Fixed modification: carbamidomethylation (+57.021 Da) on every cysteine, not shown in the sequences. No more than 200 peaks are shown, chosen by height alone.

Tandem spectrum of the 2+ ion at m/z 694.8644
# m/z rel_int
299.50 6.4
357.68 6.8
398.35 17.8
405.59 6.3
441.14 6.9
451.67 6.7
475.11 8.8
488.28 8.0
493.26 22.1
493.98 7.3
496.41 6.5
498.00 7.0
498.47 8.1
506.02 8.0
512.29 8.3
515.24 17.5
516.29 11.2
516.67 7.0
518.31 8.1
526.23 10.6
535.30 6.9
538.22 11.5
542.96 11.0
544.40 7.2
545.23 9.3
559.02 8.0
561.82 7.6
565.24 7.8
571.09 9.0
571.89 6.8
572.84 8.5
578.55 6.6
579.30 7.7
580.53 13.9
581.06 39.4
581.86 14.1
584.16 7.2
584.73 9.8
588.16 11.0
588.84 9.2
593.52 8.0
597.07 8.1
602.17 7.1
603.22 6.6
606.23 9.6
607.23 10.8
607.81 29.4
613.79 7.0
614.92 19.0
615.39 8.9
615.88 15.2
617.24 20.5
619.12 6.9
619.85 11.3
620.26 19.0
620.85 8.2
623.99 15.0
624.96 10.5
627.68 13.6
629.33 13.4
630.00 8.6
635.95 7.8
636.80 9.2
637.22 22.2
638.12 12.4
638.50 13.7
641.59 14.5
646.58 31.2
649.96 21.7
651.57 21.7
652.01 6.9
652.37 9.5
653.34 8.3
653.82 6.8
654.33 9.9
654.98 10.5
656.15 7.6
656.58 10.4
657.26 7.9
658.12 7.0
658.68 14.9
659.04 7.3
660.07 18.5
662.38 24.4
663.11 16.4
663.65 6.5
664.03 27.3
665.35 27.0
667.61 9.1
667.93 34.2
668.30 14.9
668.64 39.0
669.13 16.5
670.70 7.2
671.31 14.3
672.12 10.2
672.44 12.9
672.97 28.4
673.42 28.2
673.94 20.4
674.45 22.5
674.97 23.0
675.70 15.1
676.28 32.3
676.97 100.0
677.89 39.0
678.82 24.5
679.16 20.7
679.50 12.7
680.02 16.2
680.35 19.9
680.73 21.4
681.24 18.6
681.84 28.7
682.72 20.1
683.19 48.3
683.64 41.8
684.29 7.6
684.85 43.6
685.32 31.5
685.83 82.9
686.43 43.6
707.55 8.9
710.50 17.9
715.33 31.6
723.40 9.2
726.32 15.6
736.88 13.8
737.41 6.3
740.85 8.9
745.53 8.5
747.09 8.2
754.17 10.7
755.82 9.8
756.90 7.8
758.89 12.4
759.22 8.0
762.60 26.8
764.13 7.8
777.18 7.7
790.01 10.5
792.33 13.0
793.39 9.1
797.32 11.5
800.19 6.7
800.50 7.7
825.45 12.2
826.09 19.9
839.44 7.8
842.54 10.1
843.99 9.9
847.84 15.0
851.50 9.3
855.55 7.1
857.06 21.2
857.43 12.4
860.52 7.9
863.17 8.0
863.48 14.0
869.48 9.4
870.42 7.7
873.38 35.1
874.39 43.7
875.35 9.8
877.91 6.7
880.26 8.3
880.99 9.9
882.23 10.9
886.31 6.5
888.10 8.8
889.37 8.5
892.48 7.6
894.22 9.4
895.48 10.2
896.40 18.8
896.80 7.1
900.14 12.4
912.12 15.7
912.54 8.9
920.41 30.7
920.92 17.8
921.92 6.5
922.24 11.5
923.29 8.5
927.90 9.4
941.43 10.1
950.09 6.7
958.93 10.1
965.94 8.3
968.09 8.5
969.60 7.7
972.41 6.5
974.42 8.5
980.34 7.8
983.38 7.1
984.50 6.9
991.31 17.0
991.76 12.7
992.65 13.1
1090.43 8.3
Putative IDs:
1) ANLVQAIDASMQK	0.90
PTMs: none
Monoisotopic mass: 1387.7129 Da
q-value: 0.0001
Neutral mass: 1387.714 Da
Labelled peaks: 493.26 y4; 679.16 y6; 792.33 y7; 863.48 y8; 1090.43 y10; 398.35 b4; 526.23 b5; 710.50 b7; 825.45 b8; 896.40 b9; 983.38 b10; 579.30 b6-H2O; 685.83 precursor-H2O^2+

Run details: Source species: Arabidopsis thaliana. Conditions of this sample: strain: Col-0; material: seedlings; time: 12 days growth; extract: Strep-Tactin affinity purification of TST-AGO1 complexes. The proteins were cleaved with trypsin. The mass spectrometer used was Orbitrap Fusion, with CID as the fragmentation method. The fragment scans are low resolution (about ±0.5 m/z).